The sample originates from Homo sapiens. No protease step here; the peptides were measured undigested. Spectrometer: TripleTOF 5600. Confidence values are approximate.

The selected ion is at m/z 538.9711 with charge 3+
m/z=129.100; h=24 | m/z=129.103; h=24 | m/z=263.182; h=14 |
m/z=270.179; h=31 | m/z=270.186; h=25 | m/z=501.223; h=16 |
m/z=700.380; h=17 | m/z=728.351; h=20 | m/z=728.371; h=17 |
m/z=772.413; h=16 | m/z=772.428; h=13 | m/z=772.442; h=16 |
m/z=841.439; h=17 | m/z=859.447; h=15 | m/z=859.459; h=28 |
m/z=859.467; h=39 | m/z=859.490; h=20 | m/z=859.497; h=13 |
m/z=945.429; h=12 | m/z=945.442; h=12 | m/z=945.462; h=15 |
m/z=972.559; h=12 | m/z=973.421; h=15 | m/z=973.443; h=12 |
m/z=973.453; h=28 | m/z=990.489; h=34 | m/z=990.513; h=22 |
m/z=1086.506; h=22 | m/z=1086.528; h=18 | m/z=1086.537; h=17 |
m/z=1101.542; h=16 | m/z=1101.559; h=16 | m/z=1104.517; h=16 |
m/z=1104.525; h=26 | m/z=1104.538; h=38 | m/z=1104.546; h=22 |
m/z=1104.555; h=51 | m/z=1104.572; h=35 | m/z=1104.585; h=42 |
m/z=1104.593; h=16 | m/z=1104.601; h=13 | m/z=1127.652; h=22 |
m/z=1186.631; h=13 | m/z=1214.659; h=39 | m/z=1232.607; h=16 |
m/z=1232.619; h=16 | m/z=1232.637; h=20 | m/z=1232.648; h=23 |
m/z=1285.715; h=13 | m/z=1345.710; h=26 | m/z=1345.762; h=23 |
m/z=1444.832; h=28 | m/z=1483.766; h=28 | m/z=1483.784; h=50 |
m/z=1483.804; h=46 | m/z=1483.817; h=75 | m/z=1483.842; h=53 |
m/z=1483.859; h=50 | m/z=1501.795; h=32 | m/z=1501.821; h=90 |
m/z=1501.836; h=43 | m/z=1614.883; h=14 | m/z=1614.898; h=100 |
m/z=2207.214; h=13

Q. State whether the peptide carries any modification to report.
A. None to report.

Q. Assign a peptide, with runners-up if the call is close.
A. IGVLKNMSQRIGGEL
Certainty: 0.99
Not ruled out: none

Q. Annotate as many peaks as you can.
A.
270.179: b3
772.428: y7
841.439: y8-H2O
859.467: y8
973.453: y9-NH3
990.513: y9
1086.537: y10-H2O
1104.546: y10
1127.652: b10
1214.659: y11-H2O
1232.637: y11
1345.710: y12
1444.832: y13
1483.804: b14
1501.821: y14
1614.898: precursor

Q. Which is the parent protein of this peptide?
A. Syntaxin-6 (STX6, O43752), residues 180 to 194.

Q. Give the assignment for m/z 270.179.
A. m/z 270.179 is labelled b3, which refers to the first 3 residues (IGV), charge 1+.

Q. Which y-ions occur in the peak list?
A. y7, y8, y9, y10, y11, y12, y13 and y14.

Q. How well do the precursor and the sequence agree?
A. Error in ppm: -0.5 (calculated m/z 538.9714).